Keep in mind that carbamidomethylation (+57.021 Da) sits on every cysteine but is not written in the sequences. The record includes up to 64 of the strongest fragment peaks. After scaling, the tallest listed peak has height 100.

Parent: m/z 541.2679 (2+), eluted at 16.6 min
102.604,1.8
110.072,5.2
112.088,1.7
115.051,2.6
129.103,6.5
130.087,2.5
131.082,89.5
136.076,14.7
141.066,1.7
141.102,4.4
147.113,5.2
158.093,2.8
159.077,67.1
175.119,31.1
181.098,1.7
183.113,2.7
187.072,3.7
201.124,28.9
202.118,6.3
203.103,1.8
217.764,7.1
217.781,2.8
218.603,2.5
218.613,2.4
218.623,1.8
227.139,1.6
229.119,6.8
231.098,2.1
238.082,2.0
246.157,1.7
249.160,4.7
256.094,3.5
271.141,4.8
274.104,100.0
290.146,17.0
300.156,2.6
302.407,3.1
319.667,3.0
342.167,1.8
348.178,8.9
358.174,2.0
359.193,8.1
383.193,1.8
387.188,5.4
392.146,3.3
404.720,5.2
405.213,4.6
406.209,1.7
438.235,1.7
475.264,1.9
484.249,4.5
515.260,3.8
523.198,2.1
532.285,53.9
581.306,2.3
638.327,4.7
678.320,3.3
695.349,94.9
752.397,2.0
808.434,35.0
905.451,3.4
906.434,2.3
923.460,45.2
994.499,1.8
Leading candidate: SADLYK(+114.04)DR, probability 99%
Modified residues: a diglycine remnant of ubiquitin on K6 | Formula: C45H72N14O17 | Theoretical neutral mass: 1080.5200 Da | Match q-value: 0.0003 | From protein: Kinetochore protein Spc25 (SPC25, Q9HBM1) | Location: 134-141 | Neutral mass: 1080.521 Da | Order taken from the database: none
Fragment matches: 274.104 -> b3 | 695.349 -> y4 | 131.082 -> a2 | 159.077 -> b2 | 532.285 -> y3 | 923.460 -> y6 | 808.434 -> y5 | 175.119 -> y1 | 201.124 -> int. DL-CO | 290.146 -> y2 | 136.076 -> imm Y | 348.178 -> y4 2+ | 359.193 -> a4 | 229.119 -> int. DL | 387.188 -> b4 | 404.720 -> y5 2+ | 515.260 -> y3-NH3 | 187.072 -> int. AD | 256.094 -> b3-H2O | 905.451 -> y6-H2O | 678.320 -> y4-NH3 | 158.093 -> y1-NH3 | 300.156 -> int. ADL | 906.434 -> y6-NH3 | 358.174 -> int. K(+114.04)D | 994.499 -> y7 | 141.066 -> b2-H2O | 112.088 -> imm R-NH3 | 406.209 -> int. YK(+114.04)

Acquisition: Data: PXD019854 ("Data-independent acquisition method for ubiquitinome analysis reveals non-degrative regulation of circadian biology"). The origin of the sample is Homo sapiens. Conditions of this sample: strain: U2OS; material: cells; treatment: MG132 (proteasome inhibitor); dose: 10 µM; time: 4 h; medium: DMEM with 10% fetal bovine serum; extract: diGly (K-ε-GG) antibody enrichment; fraction: pool P2. The enzyme used for digestion was trypsin. Note that the data were acquired on Q Exactive with HCD fragmentation.